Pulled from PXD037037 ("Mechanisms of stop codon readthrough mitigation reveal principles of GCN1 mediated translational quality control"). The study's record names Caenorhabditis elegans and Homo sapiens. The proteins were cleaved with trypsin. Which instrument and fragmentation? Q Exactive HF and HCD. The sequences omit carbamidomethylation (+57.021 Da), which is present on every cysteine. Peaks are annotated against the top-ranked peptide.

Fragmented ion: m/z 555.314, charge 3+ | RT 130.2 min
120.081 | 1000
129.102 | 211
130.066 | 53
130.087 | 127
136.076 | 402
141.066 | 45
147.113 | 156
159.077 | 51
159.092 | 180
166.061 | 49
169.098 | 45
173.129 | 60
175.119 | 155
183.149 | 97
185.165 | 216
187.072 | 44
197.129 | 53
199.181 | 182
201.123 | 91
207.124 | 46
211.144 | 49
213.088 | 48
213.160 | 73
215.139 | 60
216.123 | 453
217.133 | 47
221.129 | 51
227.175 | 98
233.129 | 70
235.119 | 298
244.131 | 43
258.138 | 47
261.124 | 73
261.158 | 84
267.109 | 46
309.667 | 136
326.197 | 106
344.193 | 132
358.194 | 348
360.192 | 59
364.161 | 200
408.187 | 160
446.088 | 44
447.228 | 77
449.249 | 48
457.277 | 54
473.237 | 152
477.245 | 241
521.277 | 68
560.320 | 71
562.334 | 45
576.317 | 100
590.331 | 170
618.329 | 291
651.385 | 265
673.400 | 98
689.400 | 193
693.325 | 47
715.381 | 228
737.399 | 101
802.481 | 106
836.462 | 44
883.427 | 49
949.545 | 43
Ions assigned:
* 147.113 = y1 +K
* 408.187 = y4 +GGM[Oxidation]
* 521.277 = y5 +I
* 618.329 = y6 +P
* 309.667 = y6++
* 715.381 = y7 +P
* 358.194 = y7++
* 213.160 = b2 +VI
* 576.317 = b5 +PHE
* 689.400 = b6 +L
* 802.481 = b7 +I
* 949.545 = b8 +F
* 129.102 = y1-H2O
* 130.087 = y1-NH3
* 344.193 = y4-CH4SO
* 457.277 = y5-CH4SO
* 651.385 = y7-CH4SO
* 326.197 = y7-CH4SO++
* 185.165 = a2
* 364.161 = int PHE
* 477.245 = int IPHE
* 590.331 = int PHELI
* 737.399 = int PHELIF
* 120.081 = imm(F)
Suggested sequence: VIPHELIFPPIGGM[Oxidation]K
P(correct): 99%
Modifications: oxidation on M14
Theoretical neutral mass: 1662.9167 Da
Intensity explained: 56%
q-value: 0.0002
Residues whose order the peaks leave open: V1-I2, P3-E5, G12-M14